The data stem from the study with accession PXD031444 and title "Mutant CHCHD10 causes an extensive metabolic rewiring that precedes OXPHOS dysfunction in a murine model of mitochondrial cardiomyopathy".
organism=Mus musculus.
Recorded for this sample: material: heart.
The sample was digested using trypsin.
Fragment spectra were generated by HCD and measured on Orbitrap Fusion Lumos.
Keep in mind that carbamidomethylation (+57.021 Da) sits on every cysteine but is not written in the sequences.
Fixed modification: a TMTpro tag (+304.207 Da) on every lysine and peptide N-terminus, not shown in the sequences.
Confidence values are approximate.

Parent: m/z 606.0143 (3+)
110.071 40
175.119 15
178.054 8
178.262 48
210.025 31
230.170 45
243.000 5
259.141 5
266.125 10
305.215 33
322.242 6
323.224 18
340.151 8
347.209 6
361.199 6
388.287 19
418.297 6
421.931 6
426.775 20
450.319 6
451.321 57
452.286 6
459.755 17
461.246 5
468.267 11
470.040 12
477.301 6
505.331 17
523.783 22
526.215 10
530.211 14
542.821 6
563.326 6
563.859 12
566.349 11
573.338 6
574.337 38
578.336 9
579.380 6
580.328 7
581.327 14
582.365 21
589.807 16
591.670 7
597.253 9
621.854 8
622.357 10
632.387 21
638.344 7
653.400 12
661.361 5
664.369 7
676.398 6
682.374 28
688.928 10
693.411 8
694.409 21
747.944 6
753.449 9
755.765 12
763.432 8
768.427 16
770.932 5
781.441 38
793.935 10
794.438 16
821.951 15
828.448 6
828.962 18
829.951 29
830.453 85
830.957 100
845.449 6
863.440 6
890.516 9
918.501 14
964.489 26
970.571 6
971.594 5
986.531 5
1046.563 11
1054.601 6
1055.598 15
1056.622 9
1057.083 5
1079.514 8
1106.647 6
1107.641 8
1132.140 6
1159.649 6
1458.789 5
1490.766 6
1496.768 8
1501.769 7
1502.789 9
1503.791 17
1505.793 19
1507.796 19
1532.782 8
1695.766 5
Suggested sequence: KDTMASIGQTR, 90%
Error: +2.3 ppm
Matched intensity: 11%
Cleavages seen: 9 of 10
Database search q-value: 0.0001
Taxon: Mus musculus
Explained peaks: 305.215 -> tag ion; 964.489 -> y9; 426.775 -> b2^2; 175.119 -> y1; 622.357 -> b6^2+i; 578.336 -> b5^2; 1079.514 -> y10; 621.854 -> b6^2; 863.440 -> y8; 477.301 -> b3^2; 542.821 -> b4^2; 461.246 -> y4; 661.361 -> y6; 770.932 -> b9^2; 259.141 -> y2-NH3
Probably co-isolated: FETVHQIHKQDK (4+), giving 451.321 -> y1; 566.349 -> y2; 581.327 -> b2; 682.374 -> b3; 694.409 -> y3; 781.441 -> b4; 918.501 -> b5; 1046.563 -> b6; 1159.649 -> b7